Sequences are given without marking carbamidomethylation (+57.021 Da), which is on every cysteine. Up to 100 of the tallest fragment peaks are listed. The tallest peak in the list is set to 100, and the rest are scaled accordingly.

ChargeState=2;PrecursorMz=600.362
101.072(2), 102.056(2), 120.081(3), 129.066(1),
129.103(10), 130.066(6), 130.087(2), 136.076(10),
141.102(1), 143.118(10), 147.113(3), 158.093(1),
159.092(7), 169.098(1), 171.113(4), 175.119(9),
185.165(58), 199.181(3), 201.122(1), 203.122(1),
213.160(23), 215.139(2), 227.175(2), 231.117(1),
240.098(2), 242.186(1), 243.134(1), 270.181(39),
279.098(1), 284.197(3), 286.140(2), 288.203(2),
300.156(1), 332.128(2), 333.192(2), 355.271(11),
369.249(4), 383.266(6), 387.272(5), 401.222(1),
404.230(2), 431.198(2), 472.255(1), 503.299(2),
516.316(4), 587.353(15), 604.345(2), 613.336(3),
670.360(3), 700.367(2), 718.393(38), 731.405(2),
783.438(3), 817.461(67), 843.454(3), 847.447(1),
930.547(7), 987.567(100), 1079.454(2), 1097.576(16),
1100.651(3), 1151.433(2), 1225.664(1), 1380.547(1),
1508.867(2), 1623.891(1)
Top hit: VIGIVMAEVLR - 0.99
Explained intensity: 78%; Bond coverage: 10 of 10; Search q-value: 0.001; Taxon: Escherichia coli; Precursor neutral mass: 1198.709 Da; Order not shown by the fragments: none
Peaks accounted for: 987.57 = y9, 817.46 = y7, 185.17 = a2, 270.18 = b3, 718.39 = y6, 213.16 = b2, 587.35 = y5, 355.27 = a4, 143.12 = int. IG-CO, 175.12 = y1, 930.55 = y8, 383.27 = b4, 387.27 = y3, 171.11 = int. IG, 516.32 = y4, 1100.65 = y10, 284.20 = int. IGI, 431.20 = int. VMAE, 288.20 = y2, 102.06 = immonium E, 332.13 = int. MAE, 158.09 = y1-NH3, 203.12 = int. VM-CO, 401.22 = int. GIVM, 242.19 = a3, 231.12 = int. VM, 300.16 = int. AEV

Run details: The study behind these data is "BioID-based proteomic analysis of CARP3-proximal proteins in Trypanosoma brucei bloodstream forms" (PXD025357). Sampled organism(s): Trypanosoma brucei. The sample: material: cells; time: bloodstream form. The protease here was trypsin. The mass spectrometer used for acquisition was Q Exactive. Multiply charged fragments may be listed at their singly charged m/z, since the data were charge-deconvoluted.